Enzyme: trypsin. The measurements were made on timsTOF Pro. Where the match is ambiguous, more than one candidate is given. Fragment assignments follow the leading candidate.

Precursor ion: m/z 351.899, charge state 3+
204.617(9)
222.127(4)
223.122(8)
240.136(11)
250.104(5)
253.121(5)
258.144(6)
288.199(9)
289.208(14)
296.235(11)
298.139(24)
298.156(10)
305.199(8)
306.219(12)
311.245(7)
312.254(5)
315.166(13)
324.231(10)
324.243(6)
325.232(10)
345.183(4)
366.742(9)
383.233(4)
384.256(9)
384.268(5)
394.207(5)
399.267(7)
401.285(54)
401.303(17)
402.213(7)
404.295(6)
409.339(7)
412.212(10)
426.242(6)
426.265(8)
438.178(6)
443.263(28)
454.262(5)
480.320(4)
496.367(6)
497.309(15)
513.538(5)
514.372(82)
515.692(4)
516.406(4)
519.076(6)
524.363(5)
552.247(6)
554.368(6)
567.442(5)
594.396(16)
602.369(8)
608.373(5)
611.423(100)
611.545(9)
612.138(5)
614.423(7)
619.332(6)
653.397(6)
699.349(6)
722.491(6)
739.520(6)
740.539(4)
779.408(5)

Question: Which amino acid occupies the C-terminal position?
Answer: That is arginine (R).

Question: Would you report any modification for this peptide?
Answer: Nope.

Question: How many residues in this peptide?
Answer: A total of 9 residues.

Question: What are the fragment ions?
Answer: y5 = 611.423 | y4 = 514.372 | y3 = 401.285 | b4 = 443.263 | b3-NH3 = 298.139 | y5-NH3 = 594.396 | b3 = 315.166 | y5^2+ = 306.219 | y3-NH3 = 384.256 | y2 = 288.199 | b6 = 653.397 | y6-NH3 = 722.491 | y6 = 739.520 | b4-NH3 = 426.242

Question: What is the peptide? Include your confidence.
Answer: NSLKPIILR (probable, 95%)

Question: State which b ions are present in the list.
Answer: b3, b4 and b6.

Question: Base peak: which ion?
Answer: The ion observed at m/z 611.423 is y5. It represents the last 5 residues (PIILR), charge 1+.